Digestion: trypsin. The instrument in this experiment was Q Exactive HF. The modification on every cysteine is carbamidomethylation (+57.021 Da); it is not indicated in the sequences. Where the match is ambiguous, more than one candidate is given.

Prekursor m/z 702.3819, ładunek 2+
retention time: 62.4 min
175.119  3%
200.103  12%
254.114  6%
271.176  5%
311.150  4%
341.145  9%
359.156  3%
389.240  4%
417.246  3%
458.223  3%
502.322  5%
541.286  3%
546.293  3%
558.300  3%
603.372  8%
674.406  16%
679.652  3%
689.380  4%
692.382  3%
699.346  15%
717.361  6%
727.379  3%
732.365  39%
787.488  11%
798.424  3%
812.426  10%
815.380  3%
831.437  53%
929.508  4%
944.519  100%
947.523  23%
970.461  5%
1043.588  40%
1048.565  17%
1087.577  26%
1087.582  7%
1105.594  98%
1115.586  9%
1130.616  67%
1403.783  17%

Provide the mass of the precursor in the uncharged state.
1402.749 Da, which is the difference m/z − 1.00728 multiplied by 2.

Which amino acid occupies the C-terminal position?
K (lysine).

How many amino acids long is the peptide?
The peptide has 14 residues.

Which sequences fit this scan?
AGAVGTCLATLLEK, probability 99%

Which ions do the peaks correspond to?
200.103 = b3 | 389.240 = y3 | 502.322 = y4 | 603.372 = y5 | 674.406 = y6 | 787.488 = y7 | 929.508 = y8-H2O | 947.523 = y8 | 1048.565 = y9 | 1087.582 = y10-H2O | 1105.594 = y10